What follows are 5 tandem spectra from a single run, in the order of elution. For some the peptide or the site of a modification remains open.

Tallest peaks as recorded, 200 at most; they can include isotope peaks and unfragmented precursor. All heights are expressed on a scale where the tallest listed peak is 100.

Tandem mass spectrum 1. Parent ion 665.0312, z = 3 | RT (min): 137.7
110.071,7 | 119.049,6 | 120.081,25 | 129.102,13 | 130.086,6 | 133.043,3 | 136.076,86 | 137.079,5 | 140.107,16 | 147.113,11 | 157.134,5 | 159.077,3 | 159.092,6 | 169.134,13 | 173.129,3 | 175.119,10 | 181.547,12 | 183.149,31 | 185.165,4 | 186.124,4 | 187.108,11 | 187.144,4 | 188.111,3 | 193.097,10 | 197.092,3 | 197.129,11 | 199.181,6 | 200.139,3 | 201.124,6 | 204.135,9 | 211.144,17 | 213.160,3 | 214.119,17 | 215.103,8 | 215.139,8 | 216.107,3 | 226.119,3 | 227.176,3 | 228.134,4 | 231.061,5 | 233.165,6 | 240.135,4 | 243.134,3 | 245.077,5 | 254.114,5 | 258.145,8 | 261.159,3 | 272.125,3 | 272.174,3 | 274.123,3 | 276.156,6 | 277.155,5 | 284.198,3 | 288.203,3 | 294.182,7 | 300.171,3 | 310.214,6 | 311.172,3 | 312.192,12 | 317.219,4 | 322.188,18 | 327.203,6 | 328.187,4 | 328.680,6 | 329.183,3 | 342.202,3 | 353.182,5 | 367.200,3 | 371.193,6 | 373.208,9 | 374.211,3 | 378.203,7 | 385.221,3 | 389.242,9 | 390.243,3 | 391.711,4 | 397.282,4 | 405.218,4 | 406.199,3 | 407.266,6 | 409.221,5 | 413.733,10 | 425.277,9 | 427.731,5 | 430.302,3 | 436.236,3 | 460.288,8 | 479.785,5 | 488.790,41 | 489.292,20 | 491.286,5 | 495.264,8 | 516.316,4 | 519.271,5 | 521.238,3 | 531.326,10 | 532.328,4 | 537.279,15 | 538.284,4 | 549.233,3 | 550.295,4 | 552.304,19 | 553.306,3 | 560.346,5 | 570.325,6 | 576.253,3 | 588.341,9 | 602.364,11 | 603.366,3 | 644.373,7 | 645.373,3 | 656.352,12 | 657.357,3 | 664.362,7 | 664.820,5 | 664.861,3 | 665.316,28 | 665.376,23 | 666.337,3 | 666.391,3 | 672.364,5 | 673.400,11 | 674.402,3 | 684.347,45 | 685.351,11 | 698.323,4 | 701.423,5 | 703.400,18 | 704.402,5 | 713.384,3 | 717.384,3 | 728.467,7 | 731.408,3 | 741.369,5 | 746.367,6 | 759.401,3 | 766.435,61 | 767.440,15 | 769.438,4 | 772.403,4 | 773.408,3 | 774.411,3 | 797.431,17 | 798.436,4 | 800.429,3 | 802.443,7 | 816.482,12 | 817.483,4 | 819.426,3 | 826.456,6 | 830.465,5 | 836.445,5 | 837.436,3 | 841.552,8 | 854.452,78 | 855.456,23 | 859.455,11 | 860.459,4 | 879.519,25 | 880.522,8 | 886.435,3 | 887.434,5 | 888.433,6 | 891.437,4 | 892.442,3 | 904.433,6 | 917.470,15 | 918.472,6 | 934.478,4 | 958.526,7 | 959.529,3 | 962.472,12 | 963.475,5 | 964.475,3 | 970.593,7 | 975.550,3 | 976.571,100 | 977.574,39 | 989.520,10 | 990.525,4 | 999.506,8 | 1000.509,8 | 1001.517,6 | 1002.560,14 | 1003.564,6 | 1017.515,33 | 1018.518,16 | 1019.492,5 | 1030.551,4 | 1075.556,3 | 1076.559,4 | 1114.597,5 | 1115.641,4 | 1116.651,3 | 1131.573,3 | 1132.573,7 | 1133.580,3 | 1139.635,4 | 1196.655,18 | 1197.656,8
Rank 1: K[+56.0262]HSQFIGYPITLYLEK
Est. probability: 0.45
Also possible: K[+56.0262]HSQFLGYPITLYLEK (prob. 0.45)
Assigned peaks, assuming the first: {"976.571": "y8", "136.076": "imm(Y)", "854.452": "b7", "766.435": "y6", "684.347": "b5", "488.790": "y8++", "977.574": "y8 isotope", "1017.515": "b8", "183.149": "PI-CO internal", "120.081": "imm(F)", "879.519": "y7", "855.456": "b7 isotope", "489.292": "y8++ isotope", "552.304": "y4", "1196.655": "y10", "322.188": "b2", "797.431": "b6", "211.144": "PI internal", "1018.518": "b8 isotope", "537.279": "b4", "767.440": "y6 isotope", "129.102": "y1-H2O", "312.192": "PIT internal", "656.352": "a5", "197.129": "IT-H2O internal", "685.351": "b5 isotope", "147.113": "y1", "989.520": "a8", "389.242": "y3", "588.341": "PITLY internal", "425.277": "PITL internal", "215.139": "IT internal", "1000.509": "b8-H2O isotope", "1197.656": "y10 isotope", "999.506": "b8-H2O", "258.145": "y2-H2O", "880.522": "y7 isotope", "110.071": "imm(H)", "294.182": "PIT-H2O internal", "378.203": "TLY internal", "276.156": "y2", "130.086": "y1-NH3", "570.325": "y9++", "1001.517": "b8-H2O 2nd isotope", "233.165": "FI-CO internal", "826.456": "a7", "427.731": "b7++", "479.785": "y8-H2O++", "491.286": "ITLY internal", "277.155": "LY internal", "701.423": "PITLYL internal", "137.079": "imm(Y) isotope", "157.134": "a1", "519.271": "b4-H2O", "409.221": "b3", "990.525": "a8 isotope", "798.436": "b6 isotope", "1139.635": "y9", "538.284": "b4 isotope", "769.438": "a6", "187.144": "IT-CO internal", "243.134": "LE internal", "657.357": "a5 isotope", "390.243": "y3 isotope", "553.306": "y4 isotope", "374.211": "YPI internal", "261.159": "FI internal", "406.199": "YLE internal"}

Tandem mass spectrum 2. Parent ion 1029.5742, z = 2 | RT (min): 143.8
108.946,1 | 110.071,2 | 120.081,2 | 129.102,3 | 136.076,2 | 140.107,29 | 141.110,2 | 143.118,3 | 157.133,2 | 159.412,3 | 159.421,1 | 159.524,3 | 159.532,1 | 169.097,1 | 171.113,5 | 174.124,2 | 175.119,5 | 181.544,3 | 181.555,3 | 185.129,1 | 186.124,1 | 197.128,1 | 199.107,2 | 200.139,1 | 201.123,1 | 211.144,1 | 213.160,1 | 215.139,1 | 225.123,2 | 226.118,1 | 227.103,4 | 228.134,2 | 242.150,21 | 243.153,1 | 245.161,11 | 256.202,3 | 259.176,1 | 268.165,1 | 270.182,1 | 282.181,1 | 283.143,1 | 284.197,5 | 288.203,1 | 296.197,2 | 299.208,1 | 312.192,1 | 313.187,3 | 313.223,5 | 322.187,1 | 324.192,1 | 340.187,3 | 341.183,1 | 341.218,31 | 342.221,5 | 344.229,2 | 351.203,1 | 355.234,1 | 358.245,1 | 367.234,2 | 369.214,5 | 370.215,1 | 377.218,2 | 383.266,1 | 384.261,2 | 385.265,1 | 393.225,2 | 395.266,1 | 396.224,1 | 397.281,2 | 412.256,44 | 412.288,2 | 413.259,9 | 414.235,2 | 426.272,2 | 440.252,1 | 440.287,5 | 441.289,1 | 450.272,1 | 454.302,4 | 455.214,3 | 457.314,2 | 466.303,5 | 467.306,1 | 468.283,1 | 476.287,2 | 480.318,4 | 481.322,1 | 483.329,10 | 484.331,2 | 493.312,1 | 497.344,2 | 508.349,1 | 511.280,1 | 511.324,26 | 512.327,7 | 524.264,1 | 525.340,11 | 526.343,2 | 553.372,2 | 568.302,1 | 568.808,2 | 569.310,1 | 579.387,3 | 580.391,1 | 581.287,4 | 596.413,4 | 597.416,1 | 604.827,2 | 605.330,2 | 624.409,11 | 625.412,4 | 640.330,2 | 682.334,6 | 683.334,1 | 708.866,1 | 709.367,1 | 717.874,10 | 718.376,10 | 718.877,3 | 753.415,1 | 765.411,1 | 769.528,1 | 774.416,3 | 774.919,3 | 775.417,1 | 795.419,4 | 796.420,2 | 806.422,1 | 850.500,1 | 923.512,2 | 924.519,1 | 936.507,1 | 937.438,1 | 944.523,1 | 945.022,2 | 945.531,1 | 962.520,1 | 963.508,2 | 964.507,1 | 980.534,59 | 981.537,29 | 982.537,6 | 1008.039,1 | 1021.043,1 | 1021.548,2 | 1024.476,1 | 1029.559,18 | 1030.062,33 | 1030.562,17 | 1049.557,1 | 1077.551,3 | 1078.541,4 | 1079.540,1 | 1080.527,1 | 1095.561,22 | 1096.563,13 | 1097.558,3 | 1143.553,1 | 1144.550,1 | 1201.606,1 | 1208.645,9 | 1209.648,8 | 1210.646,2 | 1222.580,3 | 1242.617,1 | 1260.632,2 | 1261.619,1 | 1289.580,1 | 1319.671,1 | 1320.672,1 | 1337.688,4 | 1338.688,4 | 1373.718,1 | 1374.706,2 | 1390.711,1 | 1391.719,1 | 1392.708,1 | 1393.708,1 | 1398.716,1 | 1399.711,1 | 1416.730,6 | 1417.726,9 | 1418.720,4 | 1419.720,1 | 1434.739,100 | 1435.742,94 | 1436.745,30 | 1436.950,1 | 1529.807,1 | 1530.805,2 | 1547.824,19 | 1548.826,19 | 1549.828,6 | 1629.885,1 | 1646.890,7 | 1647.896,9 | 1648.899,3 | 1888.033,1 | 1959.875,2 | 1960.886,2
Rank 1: AVGK[+56.0262]VIPELN[+0.9840]GKLTGMAFR
Est. probability: 0.90
Assigned peaks: {"1434.739": "y13", "1435.742": "y13 isotope", "980.534": "y9", "412.256": "b4", "341.218": "VGK[+56.0262] internal", "1436.745": "y13 2nd isotope", "981.537": "y9 isotope", "511.324": "b5", "1095.561": "y10", "242.150": "GK[+56.0262] internal", "1548.826": "y14 isotope", "1547.824": "y14", "1096.563": "y10 isotope", "624.409": "b6", "717.874": "y13++", "483.329": "a5", "718.376": "y13++ isotope", "1208.645": "y11", "413.259": "b4 isotope", "1647.896": "y15 isotope", "1417.726": "y13-NH3", "1209.648": "y11 isotope", "1646.890": "y15", "512.327": "b5 isotope", "1416.730": "y13-H2O", "982.537": "y9 2nd isotope", "682.334": "y6", "1549.828": "y14 2nd isotope", "171.113": "b2", "175.119": "y1", "440.287": "VGK[+56.0262]V internal", "342.221": "VGK[+56.0262] internal isotope", "284.197": "K[+56.0262]V internal", "1418.720": "y13-NH3 isotope", "596.413": "a6", "227.103": "PE internal", "1078.541": "y10-NH3", "795.419": "y7", "581.287": "y5", "454.302": "GK[+56.0262]VI internal", "625.412": "b6 isotope", "1338.688": "y12 isotope", "1337.688": "y12", "1648.899": "y15 2nd isotope", "774.919": "y14++ isotope", "774.416": "y14++", "143.118": "a2", "718.877": "y13++ 2nd isotope", "340.187": "IPE internal", "455.214": "PELN[+0.9840] internal", "256.202": "K[+56.0262]V-CO internal", "1097.558": "y10 2nd isotope", "1077.551": "y10-H2O", "393.225": "y3", "384.261": "a4", "604.827": "y11++", "796.420": "y7 isotope", "228.134": "b3", "199.107": "PE-CO internal", "963.508": "y9-NH3", "397.281": "K[+56.0262]VI internal", "484.331": "a5 isotope", "945.022": "y17++ isotope", "1530.805": "y14-NH3", "605.330": "y11++ isotope", "414.235": "LN[+0.9840]GK internal", "1210.646": "y11 2nd isotope", "120.081": "imm(F)", "923.512": "y8", "640.330": "PELN[+0.9840]GK internal", "597.416": "a6 isotope", "850.500": "b8", "243.153": "GK[+56.0262] internal isotope", "197.128": "LT-H2O internal", "775.417": "y14++ 2nd isotope", "1320.672": "y12-NH3", "213.160": "VI internal", "1079.540": "y10-NH3 isotope", "1529.807": "y14-H2O", "944.523": "y17++", "441.289": "VGK[+56.0262]V internal isotope", "964.507": "y9-NH3 isotope", "524.264": "y4", "924.519": "y8 isotope", "1319.671": "y12-H2O", "215.139": "LT internal", "299.208": "GKL internal", "385.265": "a4 isotope", "493.312": "b5-H2O", "765.411": "y14-H2O++", "186.124": "GK internal", "708.866": "y13-H2O++", "200.139": "a3", "683.334": "y6 isotope", "322.187": "y2", "945.531": "y17++ 2nd isotope", "1419.720": "y13-NH3 2nd isotope", "211.144": "IP internal", "962.520": "y9-H2O", "709.367": "y13-H2O++ isotope", "1888.033": "y17"}

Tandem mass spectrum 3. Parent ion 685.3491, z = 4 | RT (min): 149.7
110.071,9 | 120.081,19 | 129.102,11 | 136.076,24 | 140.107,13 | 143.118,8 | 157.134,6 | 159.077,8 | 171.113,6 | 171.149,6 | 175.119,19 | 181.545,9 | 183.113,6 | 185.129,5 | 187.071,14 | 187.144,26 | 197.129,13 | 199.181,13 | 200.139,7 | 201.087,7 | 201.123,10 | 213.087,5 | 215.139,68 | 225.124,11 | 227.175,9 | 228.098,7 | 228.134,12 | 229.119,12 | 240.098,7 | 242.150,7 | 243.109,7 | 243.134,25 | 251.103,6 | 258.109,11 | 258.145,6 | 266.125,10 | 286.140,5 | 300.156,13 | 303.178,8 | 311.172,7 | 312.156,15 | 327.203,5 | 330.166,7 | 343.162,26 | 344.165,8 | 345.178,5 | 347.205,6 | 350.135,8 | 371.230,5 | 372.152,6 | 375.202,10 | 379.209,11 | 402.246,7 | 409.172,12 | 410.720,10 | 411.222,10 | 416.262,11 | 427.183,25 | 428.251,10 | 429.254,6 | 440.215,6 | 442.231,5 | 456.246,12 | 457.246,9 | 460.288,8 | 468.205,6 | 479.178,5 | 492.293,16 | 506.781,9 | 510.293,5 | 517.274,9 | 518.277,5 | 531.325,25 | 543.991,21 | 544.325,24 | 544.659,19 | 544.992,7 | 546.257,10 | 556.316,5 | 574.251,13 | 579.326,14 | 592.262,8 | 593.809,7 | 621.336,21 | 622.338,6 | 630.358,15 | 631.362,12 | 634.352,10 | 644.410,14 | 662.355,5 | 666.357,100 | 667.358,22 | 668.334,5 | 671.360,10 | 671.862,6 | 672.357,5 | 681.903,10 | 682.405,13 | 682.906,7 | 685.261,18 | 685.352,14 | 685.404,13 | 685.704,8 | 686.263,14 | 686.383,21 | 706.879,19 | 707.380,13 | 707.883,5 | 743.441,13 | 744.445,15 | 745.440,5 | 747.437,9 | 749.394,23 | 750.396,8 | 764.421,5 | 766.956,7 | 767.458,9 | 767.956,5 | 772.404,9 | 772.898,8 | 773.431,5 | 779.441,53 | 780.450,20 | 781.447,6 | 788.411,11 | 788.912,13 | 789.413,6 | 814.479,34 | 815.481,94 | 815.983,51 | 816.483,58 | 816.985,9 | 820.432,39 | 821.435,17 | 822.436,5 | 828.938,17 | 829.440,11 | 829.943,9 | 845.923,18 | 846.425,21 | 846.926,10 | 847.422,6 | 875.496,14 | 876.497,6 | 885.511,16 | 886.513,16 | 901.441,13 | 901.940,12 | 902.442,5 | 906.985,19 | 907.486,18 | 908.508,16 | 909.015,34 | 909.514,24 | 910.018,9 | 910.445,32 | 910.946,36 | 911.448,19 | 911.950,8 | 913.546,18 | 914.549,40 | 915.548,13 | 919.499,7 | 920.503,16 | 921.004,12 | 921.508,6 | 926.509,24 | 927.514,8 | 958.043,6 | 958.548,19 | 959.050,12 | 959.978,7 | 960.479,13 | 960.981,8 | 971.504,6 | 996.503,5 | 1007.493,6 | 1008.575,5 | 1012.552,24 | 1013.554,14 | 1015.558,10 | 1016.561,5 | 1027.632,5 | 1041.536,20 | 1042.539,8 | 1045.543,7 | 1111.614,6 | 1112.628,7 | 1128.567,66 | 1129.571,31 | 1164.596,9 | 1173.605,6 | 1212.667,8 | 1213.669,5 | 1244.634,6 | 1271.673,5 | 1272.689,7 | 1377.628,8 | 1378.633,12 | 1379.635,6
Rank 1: HQILEQAVEDYAETVHQLSK[+56.0262]TSR
Est. probability: 0.80
Assigned peaks: {"820.432": "b7", "910.946": "y15++ isotope", "910.445": "y15++", "136.076": "imm(Y)", "1012.552": "y8", "749.394": "b6", "621.336": "b5", "846.425": "y14++ isotope", "175.119": "y1", "911.448": "y15++ 2nd isotope", "706.879": "y12++", "845.923": "y14++", "821.435": "b7 isotope", "492.293": "b4", "312.156": "ETV-H2O internal", "685.352": "parent++++", "1013.554": "y8 isotope", "875.496": "y7", "960.479": "y16++ isotope", "300.156": "AVE internal", "788.912": "y13++ isotope", "707.380": "y12++ isotope", "901.441": "y15-H2O++", "901.940": "y15-H2O++ isotope", "788.411": "y13++", "379.209": "b3", "410.720": "b7++", "671.360": "y11++", "634.352": "y5", "411.222": "b7++ isotope", "846.926": "y14++ 2nd isotope", "375.202": "b6++", "266.125": "b2", "506.781": "y8++", "110.071": "imm(H)", "747.437": "y6", "1212.667": "y10", "911.950": "y15++ 3rd isotope", "750.396": "b6 isotope", "350.135": "DYA internal", "960.981": "y16++ 2nd isotope", "959.978": "y16++", "311.172": "b5++", "919.499": "b8", "330.166": "ETV internal", "876.497": "y7 isotope", "671.862": "y11++ isotope", "183.113": "y4+++", "622.338": "b5 isotope", "789.413": "y13++ 2nd isotope", "1111.614": "y9", "847.422": "y14++ 3rd isotope", "672.357": "y11++ 2nd isotope", "662.355": "y11-H2O++", "707.883": "y12++ 2nd isotope", "442.231": "LEQA internal", "1213.669": "y10 isotope", "822.436": "b7 2nd isotope", "556.316": "y9++", "479.178": "EDYA internal", "902.442": "y15-H2O++ 2nd isotope"}

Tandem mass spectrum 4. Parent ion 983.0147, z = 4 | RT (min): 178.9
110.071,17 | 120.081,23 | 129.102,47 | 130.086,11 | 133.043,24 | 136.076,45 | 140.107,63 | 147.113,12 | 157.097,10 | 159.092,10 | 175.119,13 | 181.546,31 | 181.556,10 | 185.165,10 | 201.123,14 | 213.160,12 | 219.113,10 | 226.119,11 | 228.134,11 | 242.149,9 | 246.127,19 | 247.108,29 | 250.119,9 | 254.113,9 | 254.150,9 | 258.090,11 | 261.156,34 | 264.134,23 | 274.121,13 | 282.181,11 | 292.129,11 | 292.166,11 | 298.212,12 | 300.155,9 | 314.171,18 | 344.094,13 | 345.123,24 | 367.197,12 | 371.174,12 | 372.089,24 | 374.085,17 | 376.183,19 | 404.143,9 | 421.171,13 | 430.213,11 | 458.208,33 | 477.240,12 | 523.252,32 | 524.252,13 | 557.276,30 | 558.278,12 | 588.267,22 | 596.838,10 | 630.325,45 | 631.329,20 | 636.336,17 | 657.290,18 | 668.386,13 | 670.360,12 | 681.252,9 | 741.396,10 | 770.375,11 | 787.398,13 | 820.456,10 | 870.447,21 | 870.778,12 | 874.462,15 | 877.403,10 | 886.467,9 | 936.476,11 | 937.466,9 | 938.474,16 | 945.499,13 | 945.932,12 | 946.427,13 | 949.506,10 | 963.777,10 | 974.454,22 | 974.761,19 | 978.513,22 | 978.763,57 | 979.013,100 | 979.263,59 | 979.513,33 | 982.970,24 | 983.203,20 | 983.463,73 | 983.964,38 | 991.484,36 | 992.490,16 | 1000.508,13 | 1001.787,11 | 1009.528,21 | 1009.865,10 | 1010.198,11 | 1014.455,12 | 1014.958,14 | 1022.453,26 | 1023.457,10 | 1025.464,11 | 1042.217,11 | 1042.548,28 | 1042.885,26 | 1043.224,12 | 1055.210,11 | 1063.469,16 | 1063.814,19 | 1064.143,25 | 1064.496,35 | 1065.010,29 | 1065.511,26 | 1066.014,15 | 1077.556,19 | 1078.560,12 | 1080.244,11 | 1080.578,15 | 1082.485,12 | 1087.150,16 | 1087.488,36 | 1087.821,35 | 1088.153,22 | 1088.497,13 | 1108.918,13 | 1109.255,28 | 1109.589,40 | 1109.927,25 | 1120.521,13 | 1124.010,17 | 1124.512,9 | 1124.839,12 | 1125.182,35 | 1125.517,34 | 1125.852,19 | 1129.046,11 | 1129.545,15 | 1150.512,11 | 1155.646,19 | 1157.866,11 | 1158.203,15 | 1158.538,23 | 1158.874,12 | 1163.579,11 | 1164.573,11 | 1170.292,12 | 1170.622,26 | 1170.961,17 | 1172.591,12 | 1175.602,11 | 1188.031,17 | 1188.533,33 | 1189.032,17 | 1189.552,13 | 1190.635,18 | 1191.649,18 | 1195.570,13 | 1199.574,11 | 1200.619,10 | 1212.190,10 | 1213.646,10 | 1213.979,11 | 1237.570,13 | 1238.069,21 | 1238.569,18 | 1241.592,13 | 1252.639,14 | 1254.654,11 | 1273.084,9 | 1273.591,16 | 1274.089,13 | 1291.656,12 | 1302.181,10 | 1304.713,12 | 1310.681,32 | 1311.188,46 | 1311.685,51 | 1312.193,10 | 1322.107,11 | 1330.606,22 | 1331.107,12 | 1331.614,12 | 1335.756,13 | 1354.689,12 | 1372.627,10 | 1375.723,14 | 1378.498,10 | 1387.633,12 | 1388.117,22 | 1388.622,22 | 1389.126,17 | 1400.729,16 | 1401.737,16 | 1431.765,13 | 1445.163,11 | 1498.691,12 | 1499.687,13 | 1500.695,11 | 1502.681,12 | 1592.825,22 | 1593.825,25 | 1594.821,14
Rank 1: QYEK[+56.0262]SIVNYKPK[+56.0262]IDQLEGDHQLIQEALIFDNK
Est. probability: 0.35
Assigned peaks: {"979.013": "parent-NH3++++ isotope", "979.263": "parent-NH3++++ 2nd isotope", "978.763": "parent-NH3++++", "1311.685": "y22++ 2nd isotope", "129.102": "y1-H2O", "1311.188": "y22++ isotope", "136.076": "imm(Y)", "1109.589": "y28+++ 2nd isotope", "261.156": "y2", "979.513": "parent-NH3++++ 3rd isotope", "1310.681": "y22++", "523.252": "y4", "1042.548": "y26+++ isotope", "1109.255": "y28+++ isotope", "1042.885": "y26+++ 2nd isotope", "1170.622": "y29+++ isotope", "1109.927": "y28+++ 3rd isotope", "264.134": "a2", "120.081": "imm(F)", "588.267": "b4-NH3", "978.513": "parent-H2O++++", "376.183": "y3", "1077.556": "y9", "314.171": "EAL internal", "1190.635": "y10", "1191.649": "y10 isotope", "1170.961": "y29+++ 2nd isotope", "110.071": "imm(H)", "636.336": "y5", "421.171": "b3", "524.252": "y4 isotope", "787.398": "b6-H2O", "274.121": "b2-H2O", "1000.508": "b8-H2O", "1431.765": "y12", "1108.918": "y28+++", "1043.224": "y26+++ 3rd isotope", "1170.292": "y29+++", "1078.560": "y9 isotope", "147.113": "y1", "298.212": "ALI internal", "1291.656": "b10-H2O", "1172.591": "b19-NH3++", "1042.217": "y26+++", "292.129": "b2", "1163.579": "b9-H2O", "1164.573": "b9-H2O isotope", "130.086": "y1-NH3", "1302.181": "y22-NH3++", "1312.193": "y22++ 3rd isotope", "949.506": "y8", "820.456": "y7", "404.143": "b3-NH3", "886.467": "b7-H2O", "300.155": "LEG internal"}

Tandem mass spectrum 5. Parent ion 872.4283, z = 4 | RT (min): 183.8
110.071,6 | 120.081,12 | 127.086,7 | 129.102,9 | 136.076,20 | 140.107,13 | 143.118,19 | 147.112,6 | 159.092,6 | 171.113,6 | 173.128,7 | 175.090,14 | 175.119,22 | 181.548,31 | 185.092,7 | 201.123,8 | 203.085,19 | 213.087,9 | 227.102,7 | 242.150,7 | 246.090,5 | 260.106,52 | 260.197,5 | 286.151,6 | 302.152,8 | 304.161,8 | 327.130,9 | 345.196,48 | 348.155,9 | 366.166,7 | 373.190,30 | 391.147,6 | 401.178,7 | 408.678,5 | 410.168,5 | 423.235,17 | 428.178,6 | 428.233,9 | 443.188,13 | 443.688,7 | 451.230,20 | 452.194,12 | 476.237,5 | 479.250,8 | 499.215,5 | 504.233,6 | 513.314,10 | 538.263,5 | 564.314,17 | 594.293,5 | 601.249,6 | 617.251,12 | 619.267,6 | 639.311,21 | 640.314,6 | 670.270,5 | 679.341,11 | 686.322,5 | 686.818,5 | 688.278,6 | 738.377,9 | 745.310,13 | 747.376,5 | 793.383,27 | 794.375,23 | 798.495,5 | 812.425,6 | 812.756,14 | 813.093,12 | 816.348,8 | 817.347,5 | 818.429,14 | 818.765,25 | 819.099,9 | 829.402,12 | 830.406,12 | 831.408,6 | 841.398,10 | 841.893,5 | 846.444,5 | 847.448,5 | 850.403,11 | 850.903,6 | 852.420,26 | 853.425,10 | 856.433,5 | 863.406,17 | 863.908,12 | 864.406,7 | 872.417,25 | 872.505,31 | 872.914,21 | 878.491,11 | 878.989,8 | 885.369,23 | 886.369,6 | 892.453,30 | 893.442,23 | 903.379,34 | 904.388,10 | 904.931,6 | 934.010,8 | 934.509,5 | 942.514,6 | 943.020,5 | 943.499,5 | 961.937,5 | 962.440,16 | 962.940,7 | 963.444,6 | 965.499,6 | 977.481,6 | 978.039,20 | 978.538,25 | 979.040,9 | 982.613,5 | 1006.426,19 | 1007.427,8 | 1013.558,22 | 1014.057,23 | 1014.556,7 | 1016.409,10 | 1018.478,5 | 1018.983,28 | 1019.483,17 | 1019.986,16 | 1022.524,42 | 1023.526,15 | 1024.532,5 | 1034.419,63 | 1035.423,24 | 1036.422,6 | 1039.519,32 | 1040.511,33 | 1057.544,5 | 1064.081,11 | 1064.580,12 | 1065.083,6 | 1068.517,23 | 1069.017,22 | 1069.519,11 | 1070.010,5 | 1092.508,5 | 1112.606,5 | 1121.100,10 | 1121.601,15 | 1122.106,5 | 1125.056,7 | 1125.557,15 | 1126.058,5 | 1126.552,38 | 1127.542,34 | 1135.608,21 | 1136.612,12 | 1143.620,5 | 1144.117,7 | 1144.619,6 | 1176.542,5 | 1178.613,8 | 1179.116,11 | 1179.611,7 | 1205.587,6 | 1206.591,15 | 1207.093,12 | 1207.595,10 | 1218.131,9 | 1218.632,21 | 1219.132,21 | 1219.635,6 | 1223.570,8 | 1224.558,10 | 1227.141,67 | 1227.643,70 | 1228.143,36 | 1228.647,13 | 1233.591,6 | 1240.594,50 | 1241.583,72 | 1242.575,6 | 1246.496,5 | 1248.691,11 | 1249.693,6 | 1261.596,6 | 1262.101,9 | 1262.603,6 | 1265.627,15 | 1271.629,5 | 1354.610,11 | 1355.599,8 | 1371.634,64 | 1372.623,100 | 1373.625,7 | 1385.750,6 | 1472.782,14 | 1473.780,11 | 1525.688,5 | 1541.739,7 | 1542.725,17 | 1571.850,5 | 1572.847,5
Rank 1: ERN[+0.9840]TDQASMPDNTAAQK[+56.0262]VSHLLGINVTDFTR
Est. probability: 0.90
Assigned peaks: {"1227.643": "y22++ isotope", "1227.141": "y22++", "1034.419": "b9", "1022.524": "y9", "1228.143": "y22++ 2nd isotope", "903.379": "b8", "852.420": "y7", "818.765": "y22+++ isotope", "978.538": "y17++ isotope", "1035.423": "b9 isotope", "885.369": "b8-H2O", "1014.057": "y18++ isotope", "1013.558": "y18++", "175.119": "y1", "1219.132": "y22-NH3++ isotope", "1218.632": "y22-NH3++", "1135.608": "y10", "639.311": "y5", "978.039": "y17++", "1006.426": "a9", "423.235": "y3", "1023.526": "y9 isotope", "1121.601": "y20++ isotope", "1472.782": "y13", "818.429": "y22+++", "443.188": "b8-H2O++", "1228.647": "y22++ 3rd isotope", "745.310": "b6", "452.194": "b8++", "617.251": "b5", "1136.612": "y10 isotope", "120.081": "imm(F)", "1064.580": "y19++ isotope", "1248.691": "y11", "878.491": "y15++", "1473.780": "y13 isotope", "1179.116": "y21++ isotope", "1064.081": "y19++", "1121.100": "y20++", "841.398": "b23+++", "853.425": "y7 isotope", "904.388": "b8 isotope", "1016.409": "b9-H2O", "327.130": "PDN internal", "979.040": "y17++ 2nd isotope", "738.377": "y6", "1262.101": "b23++ isotope", "1218.131": "y22-H2O++", "819.099": "y22+++ 2nd isotope", "1178.613": "y21++", "816.348": "b7", "934.010": "y16-NH3++", "1007.427": "a9 isotope", "878.989": "y15++ isotope", "401.178": "b3", "1014.556": "y18++ 2nd isotope", "1179.611": "y21++ 2nd isotope", "443.688": "b8-H2O++ isotope", "942.514": "y16++", "1385.750": "y12", "428.178": "PDNT internal", "640.314": "y5 isotope", "965.499": "y8", "886.369": "b8-H2O isotope", "1249.693": "y11 isotope", "1065.083": "y19++ 2nd isotope", "286.151": "b2", "1219.635": "y22-NH3++ 2nd isotope", "1261.596": "b23++", "1262.603": "b23++ 2nd isotope", "1036.422": "b9 2nd isotope", "110.071": "imm(H)", "1024.532": "y9 2nd isotope", "943.020": "y16++ isotope", "1572.847": "y14 isotope", "408.678": "b7++", "1246.496": "b11", "1122.106": "y20++ 2nd isotope", "1571.850": "y14", "538.263": "y4", "1176.542": "b21++", "817.347": "b7 isotope", "934.509": "y16-NH3++ isotope", "499.215": "PDNTA internal"}

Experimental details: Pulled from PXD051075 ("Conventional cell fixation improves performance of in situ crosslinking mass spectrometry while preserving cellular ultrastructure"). Organisms in this study: Escherichia coli and Homo sapiens. Sample details: strain: A549; material: cells; treatment: no fixation; dose: 1 mM labeling reagent; time: 30 min labeling; medium: Ham's F-12K with 10% FBS. Proteins were proteolysed with trypsin. MS2 spectra: HCD, acquired on Orbitrap Eclipse.